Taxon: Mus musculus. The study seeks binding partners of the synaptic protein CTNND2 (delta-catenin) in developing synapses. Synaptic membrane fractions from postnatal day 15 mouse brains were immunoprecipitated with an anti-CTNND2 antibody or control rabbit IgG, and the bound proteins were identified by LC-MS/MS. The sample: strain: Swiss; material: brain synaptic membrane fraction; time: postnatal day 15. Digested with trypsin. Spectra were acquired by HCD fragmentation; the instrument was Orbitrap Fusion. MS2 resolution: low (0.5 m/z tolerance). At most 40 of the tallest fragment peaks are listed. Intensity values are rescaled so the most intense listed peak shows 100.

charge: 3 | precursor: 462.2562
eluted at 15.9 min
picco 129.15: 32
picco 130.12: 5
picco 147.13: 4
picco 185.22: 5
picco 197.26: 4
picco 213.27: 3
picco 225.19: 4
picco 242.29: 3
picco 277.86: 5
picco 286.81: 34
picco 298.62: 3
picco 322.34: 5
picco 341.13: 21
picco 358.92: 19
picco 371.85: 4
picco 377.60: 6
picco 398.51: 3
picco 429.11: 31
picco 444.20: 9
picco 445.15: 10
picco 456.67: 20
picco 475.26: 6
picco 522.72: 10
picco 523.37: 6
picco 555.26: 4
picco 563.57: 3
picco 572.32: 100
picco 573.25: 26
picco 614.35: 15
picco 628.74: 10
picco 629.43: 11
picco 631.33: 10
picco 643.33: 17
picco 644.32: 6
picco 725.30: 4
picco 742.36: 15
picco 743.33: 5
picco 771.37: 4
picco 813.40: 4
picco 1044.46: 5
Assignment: KLVGSEQAPGRDK
ID confidence: 99%
PTMs: none | Precursor mass error: -0.2 ppm | Cleavages seen: 8 of 12
Fragment matches:
picco 129.15: 32 "y1-18"
picco 130.12: 5 "?"
picco 147.13: 4 "y1"
picco 185.22: 5 "?"
picco 197.26: 4 "?"
picco 213.27: 3 "?"
picco 225.19: 4 "b2-17"
picco 242.29: 3 "b2"
picco 277.86: 5 "?"
picco 286.81: 34 "y5^2"
picco 298.62: 3 "b6-18^2"
picco 322.34: 5 "y6^2"
picco 341.13: 21 "b3"
picco 358.92: 19 "?"
picco 371.85: 4 "b7^2"
picco 377.60: 6 "?"
picco 398.51: 3 "?"
picco 429.11: 31 "?"
picco 444.20: 9 "?"
picco 445.15: 10 "?"
picco 456.67: 20 "precursor-18^3"
picco 475.26: 6 "y4"
picco 522.72: 10 "y10^2"
picco 523.37: 6 "?"
picco 555.26: 4 "y5-17"
picco 563.57: 3 "?"
picco 572.32: 100 "y5"
picco 573.25: 26 "y5 M+1"
picco 614.35: 15 "b6"
picco 628.74: 10 "y12^2"
picco 629.43: 11 "?"
picco 631.33: 10 "?"
picco 643.33: 17 "y6"
picco 644.32: 6 "y6 M+1"
picco 725.30: 4 "?"
picco 742.36: 15 "b7"
picco 743.33: 5 "b7 M+1"
picco 771.37: 4 "y7"
picco 813.40: 4 "b8"
picco 1044.46: 5 "y10"